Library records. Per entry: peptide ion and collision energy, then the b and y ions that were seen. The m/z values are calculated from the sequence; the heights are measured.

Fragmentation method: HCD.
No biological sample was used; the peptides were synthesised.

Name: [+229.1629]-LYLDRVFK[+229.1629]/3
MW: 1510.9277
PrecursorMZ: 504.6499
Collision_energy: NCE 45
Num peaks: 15
343.254 92 b1
376.276 76 y1
389.760 33 y4^2+
445.768 20 b5^2+
447.274 3 y5^2+
495.303 2 b6^2+
503.816 5 y6^2+
506.318 96 b2
523.344 100 y2
568.837 3 b7^2+
585.348 8 y7^2+
619.402 33 b3
622.413 43 y3
734.429 63 b4
989.598 5 b6

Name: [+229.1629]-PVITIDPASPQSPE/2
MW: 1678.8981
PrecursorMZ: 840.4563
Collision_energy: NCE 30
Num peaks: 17
148.060 3 y1
245.113 100 y2
332.145 34 y3
426.291 9 b2
460.204 1 y4
539.375 15 b3
557.257 39 y5
640.423 17 b4
644.289 8 y6
753.507 22 b5
812.378 3 y8
868.534 86 b6
965.587 2 b7
1036.624 19 b8
1123.656 43 b9
1348.767 6 b11
1435.799 7 b12

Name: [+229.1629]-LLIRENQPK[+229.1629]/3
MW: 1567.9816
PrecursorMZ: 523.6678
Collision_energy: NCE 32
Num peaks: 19
237.168 18 y2^2+
343.254 15 b1
363.265 14 b4^2+
376.276 22 y1
427.787 11 b5^2+
456.338 28 b2
473.328 100 y2
484.808 16 b6^2+
500.790 5 y6^2+
548.837 26 b7^2+
557.333 8 y7^2+
569.422 28 b3
597.364 5 b8^2+
601.387 6 y3
613.875 39 y8^2+
715.430 6 y4
844.473 9 y5
968.609 4 b6
1096.668 4 b7

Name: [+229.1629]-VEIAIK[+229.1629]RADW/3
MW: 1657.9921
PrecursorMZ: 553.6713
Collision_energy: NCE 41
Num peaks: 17
205.097 14 y1
320.124 8 y2
329.239 35 b1
458.281 100 b2
544.824 6 y7^2+
547.262 8 y4
556.876 41 b6^2+
571.365 65 b3
601.366 25 y8^2+
642.402 87 b4
665.888 21 y9^2+
755.486 20 b5
904.520 4 y5
1017.604 6 y6
1088.641 12 y7
1201.725 6 y8
1330.768 14 y9

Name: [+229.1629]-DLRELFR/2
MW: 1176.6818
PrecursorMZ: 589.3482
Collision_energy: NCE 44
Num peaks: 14
175.119 100 y1
322.187 10 y2
345.197 74 b1
360.711 3 y5^2+
372.216 8 b4^2+
417.253 68 y6^2+
428.758 4 b5^2+
435.271 19 y3
458.281 15 b2
564.314 21 y4
614.382 4 b3
743.425 3 b4
833.499 5 y6
856.509 2 b5